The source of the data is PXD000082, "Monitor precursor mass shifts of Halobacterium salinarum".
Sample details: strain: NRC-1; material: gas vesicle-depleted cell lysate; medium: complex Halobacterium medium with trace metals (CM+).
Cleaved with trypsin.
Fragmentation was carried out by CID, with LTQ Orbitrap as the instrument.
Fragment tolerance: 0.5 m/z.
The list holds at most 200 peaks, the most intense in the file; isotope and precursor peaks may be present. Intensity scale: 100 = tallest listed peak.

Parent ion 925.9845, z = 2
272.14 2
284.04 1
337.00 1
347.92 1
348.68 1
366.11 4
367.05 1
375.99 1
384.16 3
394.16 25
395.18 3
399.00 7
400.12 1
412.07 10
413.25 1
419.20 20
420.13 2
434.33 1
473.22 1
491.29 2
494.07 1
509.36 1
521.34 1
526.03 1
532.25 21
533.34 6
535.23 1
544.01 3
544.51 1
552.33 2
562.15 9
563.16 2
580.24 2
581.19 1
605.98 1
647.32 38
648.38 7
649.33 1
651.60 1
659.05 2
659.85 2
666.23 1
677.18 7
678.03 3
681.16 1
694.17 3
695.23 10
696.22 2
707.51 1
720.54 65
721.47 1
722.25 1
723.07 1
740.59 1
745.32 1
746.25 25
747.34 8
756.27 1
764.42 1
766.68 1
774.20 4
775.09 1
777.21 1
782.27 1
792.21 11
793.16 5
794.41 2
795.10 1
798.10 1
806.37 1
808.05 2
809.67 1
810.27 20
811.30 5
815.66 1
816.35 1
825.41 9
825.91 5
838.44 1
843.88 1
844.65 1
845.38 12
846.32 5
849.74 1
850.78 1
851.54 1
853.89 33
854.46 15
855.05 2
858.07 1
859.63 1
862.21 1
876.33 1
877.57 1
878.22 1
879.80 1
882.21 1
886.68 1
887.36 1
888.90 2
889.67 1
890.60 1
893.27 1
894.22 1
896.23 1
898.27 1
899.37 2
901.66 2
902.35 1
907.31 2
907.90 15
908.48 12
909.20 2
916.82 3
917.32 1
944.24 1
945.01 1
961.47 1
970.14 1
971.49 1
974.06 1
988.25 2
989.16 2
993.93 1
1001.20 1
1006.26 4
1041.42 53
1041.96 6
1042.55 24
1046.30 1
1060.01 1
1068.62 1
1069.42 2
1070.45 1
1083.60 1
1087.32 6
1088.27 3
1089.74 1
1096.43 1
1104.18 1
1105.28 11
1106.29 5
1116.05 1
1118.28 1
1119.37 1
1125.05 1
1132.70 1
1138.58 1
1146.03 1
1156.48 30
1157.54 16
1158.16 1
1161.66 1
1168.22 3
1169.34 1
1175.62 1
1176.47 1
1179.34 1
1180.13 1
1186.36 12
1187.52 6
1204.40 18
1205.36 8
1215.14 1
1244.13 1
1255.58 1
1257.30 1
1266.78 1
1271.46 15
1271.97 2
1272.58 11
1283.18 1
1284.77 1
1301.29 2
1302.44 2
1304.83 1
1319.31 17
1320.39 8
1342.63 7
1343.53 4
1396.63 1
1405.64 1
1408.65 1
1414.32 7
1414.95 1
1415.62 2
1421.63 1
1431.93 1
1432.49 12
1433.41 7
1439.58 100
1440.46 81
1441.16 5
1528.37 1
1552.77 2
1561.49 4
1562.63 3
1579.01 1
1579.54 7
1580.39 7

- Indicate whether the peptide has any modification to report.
  No, none.

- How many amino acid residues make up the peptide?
  Peptide length = 18 residues.

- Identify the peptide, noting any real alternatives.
  GSGPLPADDPVVVDIFPR
Confidence: high

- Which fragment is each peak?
  272.14 [y2], 384.16 [a5], 394.16 [b5-18], 395.18 [b5-18 iso1], 412.07 [b5], 413.25 [b5 iso1], 419.20 [y3], 420.13 [y3 iso1], 532.25 [y4], 533.34 [y4 iso1], 562.15 [b7-18], 563.16 [b7-18 iso1], 580.24 [b7], 581.19 [b7 iso1], 647.32 [y5], 648.38 [y5 iso1], 677.18 [b8-18], 678.03 [b8-18 iso1], 695.23 [b8], 696.22 [b8 iso1], 720.54 [y13^2], 746.25 [y6], 747.34 [y6 iso1], 792.21 [b9-18], 793.16 [b9-18 iso1], 810.27 [b9], 811.30 [b9 iso1], 825.41 [y15^2], 845.38 [y7], 846.32 [y7 iso1], 853.89 [y16^2], 907.31 [b10], 916.82 [prec-18^2], 988.25 [b11-18], 1006.26 [b11], 1041.42 [y9], 1087.32 [b12-18], 1088.27 [b12-18 iso1], 1105.28 [b12], 1106.29 [b12 iso1], 1156.48 [y10], 1157.54 [y10 iso1], 1186.36 [b13-18], 1187.52 [b13-18 iso1], 1204.40 [b13], 1205.36 [b13 iso1], 1271.46 [y11], 1319.31 [b14], 1320.39 [b14 iso1], 1342.63 [y12], 1343.53 [y12 iso1], 1432.49 [b15], 1433.41 [b15 iso1], 1439.58 [y13], 1440.46 [y13 iso1], 1561.49 [b16-18], 1562.63 [b16-18 iso1], 1579.54 [b16], 1580.39 [b16 iso1]

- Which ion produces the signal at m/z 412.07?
  Identity of m/z 412.07: b5 - the first 5 residues (GSGPL), charge 1+.

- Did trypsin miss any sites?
  Missed sites: 0.